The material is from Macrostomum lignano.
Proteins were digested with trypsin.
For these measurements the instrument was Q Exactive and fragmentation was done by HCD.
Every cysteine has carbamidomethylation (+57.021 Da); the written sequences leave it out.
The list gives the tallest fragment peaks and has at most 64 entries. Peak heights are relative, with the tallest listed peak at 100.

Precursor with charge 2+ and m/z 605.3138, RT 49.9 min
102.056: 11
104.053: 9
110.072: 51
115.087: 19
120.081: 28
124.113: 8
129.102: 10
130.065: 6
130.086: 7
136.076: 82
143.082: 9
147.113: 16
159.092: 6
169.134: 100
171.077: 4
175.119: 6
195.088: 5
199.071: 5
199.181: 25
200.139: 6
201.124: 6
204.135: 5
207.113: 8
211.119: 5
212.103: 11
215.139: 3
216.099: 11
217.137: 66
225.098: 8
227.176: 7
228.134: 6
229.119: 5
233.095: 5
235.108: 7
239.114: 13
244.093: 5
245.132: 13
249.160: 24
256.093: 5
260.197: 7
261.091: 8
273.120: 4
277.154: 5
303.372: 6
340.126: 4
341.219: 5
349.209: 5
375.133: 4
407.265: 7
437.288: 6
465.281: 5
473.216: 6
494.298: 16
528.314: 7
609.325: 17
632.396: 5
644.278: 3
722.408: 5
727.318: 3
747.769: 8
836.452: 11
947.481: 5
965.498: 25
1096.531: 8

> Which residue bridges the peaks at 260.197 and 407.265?
They sit 147.068 apart, and that matches phenylalanine (F) (residue mass 147.068).

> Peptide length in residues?
The peptide is 10 residues long.

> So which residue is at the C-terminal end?
It is lysine (K).

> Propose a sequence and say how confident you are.
LMENIDSFLK
Confidence in the match: 99%
Competing matches: nothing close

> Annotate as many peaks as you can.
217.137: a2, 120.081: immonium F, 965.498: y8, 609.325: y5, 494.298: y4, 147.113: y1, 245.132: b2, 836.452: y7, 102.056: immonium E, 129.102: y1-H2O, 104.053: immonium M, 1096.531: y9, 260.197: y2, 407.265: y3, 130.086: y1-NH3, 722.408: y6, 947.481: y8-H2O, 375.133: internal-MEN

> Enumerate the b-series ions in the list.
b2.